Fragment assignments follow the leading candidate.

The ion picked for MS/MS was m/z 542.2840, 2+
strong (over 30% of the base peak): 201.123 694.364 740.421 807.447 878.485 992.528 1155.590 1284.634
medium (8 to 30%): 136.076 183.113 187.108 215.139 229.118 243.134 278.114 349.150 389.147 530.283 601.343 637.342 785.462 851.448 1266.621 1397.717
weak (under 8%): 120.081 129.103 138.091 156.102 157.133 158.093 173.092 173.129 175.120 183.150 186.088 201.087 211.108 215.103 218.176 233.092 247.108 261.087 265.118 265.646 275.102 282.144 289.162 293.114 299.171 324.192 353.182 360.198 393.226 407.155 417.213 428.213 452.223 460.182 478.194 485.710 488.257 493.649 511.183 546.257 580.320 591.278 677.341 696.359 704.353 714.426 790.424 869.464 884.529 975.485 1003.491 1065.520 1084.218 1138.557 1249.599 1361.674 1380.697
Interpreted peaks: 175.120: y1, 393.226: y3, 530.283: y4, 265.646: y4++, 740.421: y6, 869.464: y7, 215.103: b2, 158.093: y1-NH3, 851.448: y7-H2O, 187.108: a2, 120.081: F immonium
Best candidate: DVEPIHAFR
Reliability: 0.90
Could also be: none
Modifications: none
Molecular formula: C49H74N14O14
Calculated monoisotopic mass: 1082.5509 Da
Precursor mass error: +2.4 ppm
Intensity explained: 14%
Backbone bonds with an ion: 5 of 8
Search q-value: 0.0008
Species: Homo sapiens
Stretches of unproven order: D1-V2, P4-I5, A7-F8

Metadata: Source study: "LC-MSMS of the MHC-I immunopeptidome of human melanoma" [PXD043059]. Species of origin: Homo sapiens. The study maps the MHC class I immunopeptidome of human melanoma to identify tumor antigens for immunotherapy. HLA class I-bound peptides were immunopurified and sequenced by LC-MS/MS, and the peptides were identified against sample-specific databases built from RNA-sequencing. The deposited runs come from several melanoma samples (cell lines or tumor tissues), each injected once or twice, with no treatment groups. The samples were not digested with a protease. The measurements were made on orbitrap.